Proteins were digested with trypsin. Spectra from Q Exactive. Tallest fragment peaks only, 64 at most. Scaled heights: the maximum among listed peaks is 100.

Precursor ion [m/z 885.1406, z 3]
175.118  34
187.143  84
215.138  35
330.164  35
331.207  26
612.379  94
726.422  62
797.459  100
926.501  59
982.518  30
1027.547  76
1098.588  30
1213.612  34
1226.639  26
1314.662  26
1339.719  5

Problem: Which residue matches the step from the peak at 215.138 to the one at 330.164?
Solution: The match is aspartate (D): gap 115.026, residue mass 115.027.

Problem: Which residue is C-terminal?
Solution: R (arginine).

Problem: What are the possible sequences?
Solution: TLDAGADKPLPFLTDATEANPALGVR (90%)

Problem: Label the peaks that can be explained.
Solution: y1 at 175.12; a2 at 187.14; b2 at 215.14; b3 at 330.16; y3 at 331.21; y6 at 612.38; y7 at 726.42; y8 at 797.46; y9 at 926.50; b10 at 982.52; y10 at 1027.55; y11 at 1098.59; y12 at 1213.61; b12 at 1226.64; y13 at 1314.66; b13 at 1339.72

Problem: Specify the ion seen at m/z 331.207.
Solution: The peak at m/z 331.207 is y3: the last 3 residues (GVR), charge 1+.

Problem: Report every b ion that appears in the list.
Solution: b2, b3, b10, b12 and b13.

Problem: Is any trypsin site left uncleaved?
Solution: No missed sites.